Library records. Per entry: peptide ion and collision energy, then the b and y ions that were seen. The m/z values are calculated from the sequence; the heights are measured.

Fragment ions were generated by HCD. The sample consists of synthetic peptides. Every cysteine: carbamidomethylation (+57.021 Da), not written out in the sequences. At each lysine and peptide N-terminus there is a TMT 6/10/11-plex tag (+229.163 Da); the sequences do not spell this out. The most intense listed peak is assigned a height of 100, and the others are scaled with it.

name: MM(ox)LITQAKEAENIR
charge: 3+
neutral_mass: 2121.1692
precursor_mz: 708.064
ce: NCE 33
Mz: [917.994, 860.973, 807.972, 760.933, 751.430, 696.411, 694.888, 644.365, 602.326, 402.246, 361.211, 175.119]
rel: [25, 25, 25, 25, 25, 50, 50, 25, 50, 50, 50, 100]
ion: ["b12^2+", "b11^2+", "y12^2+", "b9^2+", "y11^2+", "b8^2+", "y10^2+", "y9^2+", "y5", "y3", "b1", "y1"]

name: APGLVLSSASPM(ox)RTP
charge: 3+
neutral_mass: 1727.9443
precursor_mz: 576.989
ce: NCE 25
Mz: [1112.651, 1062.525, 1025.619, 949.441, 867.550, 862.409, 807.448, 780.518, 775.377, 756.924, 704.340, 667.434, 617.308, 568.366, 531.766, 475.224, 455.282, 431.708, 388.192, 373.219, 352.673, 309.157, 301.207, 217.118, 116.071]
rel: [2, 2, 2, 25, 5, 15, 28, 18, 18, 6, 42, 100, 52, 41, 5, 4, 3, 2, 2, 3, 9, 16, 3, 3, 14]
ion: ["b10", "y10", "b9", "y9", "b7", "y8", "b14^2+", "b6", "y7", "b13^2+", "y6", "b5", "y5", "b4", "y10^2+", "y9^2+", "b3", "y8^2+", "y7^2+", "y3", "y6^2+", "y5^2+", "b1", "y2", "y1"]

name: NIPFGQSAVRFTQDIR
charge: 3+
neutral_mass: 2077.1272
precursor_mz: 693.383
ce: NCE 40
Mz: [1044.568, 973.530, 952.515, 895.973, 886.498, 838.460, 811.426, 779.405, 758.440, 701.418, 650.372, 632.336, 554.350, 457.297, 403.230, 344.213, 288.203, 175.119]
rel: [2, 2, 1, 11, 2, 1, 5, 5, 5, 6, 2, 2, 2, 32, 1, 43, 100, 31]
ion: ["b8", "b7", "b15^2+", "b14^2+", "b6", "b13^2+", "y14^2+", "y6", "b5", "b4", "b10^2+", "y5", "b3", "b2", "y3", "b1", "y2", "y1"]

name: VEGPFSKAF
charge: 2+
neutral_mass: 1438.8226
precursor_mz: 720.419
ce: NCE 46
Mz: [1111.599, 982.556, 925.534, 846.456, 759.424, 681.413, 612.355, 602.361, 594.381, 556.303, 515.303, 458.281, 329.239, 166.086]
rel: [7, 17, 12, 17, 24, 28, 10, 3, 19, 8, 52, 100, 96, 3]
ion: ["y8", "y7", "y6", "b6", "b5", "y4", "b4", "b7^2+", "y3", "y8^2+", "b3", "b2", "b1", "y1"]

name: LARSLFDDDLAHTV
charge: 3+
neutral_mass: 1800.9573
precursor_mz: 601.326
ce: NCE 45
Mz: [1262.658, 1147.631, 1032.604, 723.893, 688.375, 631.833, 574.319, 516.806, 459.292, 414.291, 385.758, 356.193, 343.254, 329.216, 285.700, 219.134, 118.086, 110.071]
rel: [9, 1, 2, 3, 8, 100, 19, 20, 3, 3, 1, 2, 5, 2, 4, 5, 2, 93]
ion: ["b9", "b8", "b7", "b11^2+", "b10^2+", "b9^2+", "b8^2+", "b7^2+", "b6^2+", "b2", "b5^2+", "y3", "b1", "b4^2+", "b3^2+", "y2", "y1", "immonium H"]

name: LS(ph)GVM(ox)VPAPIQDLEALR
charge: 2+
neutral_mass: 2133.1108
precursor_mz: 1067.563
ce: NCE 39
Mz: [1468.783, 1321.747, 1290.673, 1222.679, 1125.626, 1080.536, 1054.589, 957.536, 912.446, 844.452, 813.378, 716.394, 666.343, 601.367, 527.798, 510.253, 488.283, 359.240, 343.254, 288.203, 175.119]
rel: [2, 14, 2, 90, 6, 5, 21, 2, 10, 7, 7, 12, 20, 100, 3, 12, 8, 40, 72, 34, 49]
ion: ["y13", "y12", "b10", "y11", "y10", "b8", "y9", "y8", "b6", "y7", "b5", "y6", "b4", "y5", "y9^2+", "b2", "y4", "y3", "b1", "y2", "y1"]

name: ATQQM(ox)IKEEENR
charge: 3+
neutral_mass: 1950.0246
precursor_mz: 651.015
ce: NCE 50
Mz: [1146.632, 1033.548, 805.408, 676.290, 658.372, 573.819, 547.247, 530.314, 517.277, 418.204, 402.255, 301.207, 289.162, 175.119, 145.085]
rel: [2, 5, 2, 17, 60, 3, 35, 88, 4, 36, 75, 89, 100, 95, 2]
ion: ["y7", "y6", "b5", "y5", "b4", "y7^2+", "y4", "b3", "y6^2+", "y3", "b2", "b1", "y2", "y1", "y2^2+"]

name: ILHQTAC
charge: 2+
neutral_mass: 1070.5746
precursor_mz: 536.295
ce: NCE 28
Mz: [893.541, 822.503, 729.335, 721.456, 616.251, 593.397, 479.192, 456.338, 447.274, 411.755, 361.232, 351.133, 343.254, 250.086, 179.048]
rel: [8, 11, 2, 32, 4, 63, 7, 24, 58, 100, 72, 14, 9, 24, 47]
ion: ["b6", "b5", "y6", "b4", "y5", "b3", "y4", "b2", "b6^2+", "b5^2+", "b4^2+", "y3", "b1", "y2", "y1"]

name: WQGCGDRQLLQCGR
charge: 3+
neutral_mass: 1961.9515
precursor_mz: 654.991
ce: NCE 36
Mz: [1030.557, 933.409, 894.927, 874.456, 818.382, 786.401, 774.362, 761.360, 746.398, 722.372, 710.333, 665.830, 633.314, 609.288, 601.330, 545.258, 544.308, 520.230, 515.782, 416.250, 392.171, 232.140, 175.119]
rel: [12, 50, 42, 62, 8, 54, 39, 17, 45, 57, 20, 56, 44, 24, 36, 32, 30, 43, 100, 25, 18, 14, 76]
ion: ["y8", "b6", "b13^2+", "y7", "b5", "b11^2+", "y13^2+", "b4", "y6", "b10^2+", "y12^2+", "b9^2+", "y5", "b8^2+", "b3", "b7^2+", "b2", "y4", "y8^2+", "b1", "y3", "y2", "y1"]

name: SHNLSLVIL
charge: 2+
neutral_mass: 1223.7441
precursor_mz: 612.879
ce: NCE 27
Mz: [980.573, 881.504, 768.420, 681.388, 568.304, 547.332, 490.790, 454.261, 441.256, 384.714, 344.254, 341.198, 245.186]
rel: [17, 11, 5, 4, 2, 15, 100, 1, 82, 32, 1, 11, 15]
ion: ["b7", "b6", "b5", "b4", "b3", "b8^2+", "b7^2+", "b2", "b6^2+", "b5^2+", "y3", "b4^2+", "y2"]

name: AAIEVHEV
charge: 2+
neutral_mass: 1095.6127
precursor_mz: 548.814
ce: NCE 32
Mz: [850.498, 713.440, 614.371, 490.274, 485.328, 483.256, 425.753, 384.188, 372.244, 301.207, 247.129, 118.086]
rel: [5, 100, 61, 70, 6, 7, 72, 24, 5, 2, 3, 1]
ion: ["b6", "b5", "b4", "b7^2+", "b3", "y4", "b6^2+", "y3", "b2", "b1", "y2", "y1"]